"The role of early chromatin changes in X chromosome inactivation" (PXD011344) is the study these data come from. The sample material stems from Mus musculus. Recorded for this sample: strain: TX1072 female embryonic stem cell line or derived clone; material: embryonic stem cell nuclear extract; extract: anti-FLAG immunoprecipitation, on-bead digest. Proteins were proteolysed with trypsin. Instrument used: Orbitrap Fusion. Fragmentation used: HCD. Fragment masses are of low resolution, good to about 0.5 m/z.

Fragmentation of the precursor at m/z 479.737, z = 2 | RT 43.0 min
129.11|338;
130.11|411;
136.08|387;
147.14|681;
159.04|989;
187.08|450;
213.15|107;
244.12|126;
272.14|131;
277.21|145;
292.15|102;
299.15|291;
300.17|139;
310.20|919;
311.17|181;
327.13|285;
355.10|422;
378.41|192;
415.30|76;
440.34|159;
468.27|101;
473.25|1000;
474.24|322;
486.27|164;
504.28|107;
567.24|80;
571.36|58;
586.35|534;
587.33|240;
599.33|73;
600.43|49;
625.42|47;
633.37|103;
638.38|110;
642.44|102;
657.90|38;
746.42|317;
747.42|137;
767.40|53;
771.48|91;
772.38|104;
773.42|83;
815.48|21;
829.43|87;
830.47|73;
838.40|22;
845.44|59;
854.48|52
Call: EGWLYYK
Assignment confidence: very high, 99%
Mods: none
Elemental formula: C48H63N9O12
Calculated mass: 957.4596 Da
Share of listed intensity explained: 59%
Precursor neutral mass: 957.459 Da
Residues the ladder does not order: none
Fragment matches: 129.11 -> y1-H2O, 130.11 -> y1-NH3, 136.08 -> immonium Y, 147.14 -> y1, 187.08 -> b2, 292.15 -> y2-H2O, 310.20 -> y2, 355.10 -> b3-H2O, 415.30 -> y6 2+, 468.27 -> b4-H2O, 473.25 -> y3, 474.24 -> y3 iso1, 486.27 -> b4, 586.35 -> y4, 587.33 -> y4 iso1, 772.38 -> y5, 829.43 -> y6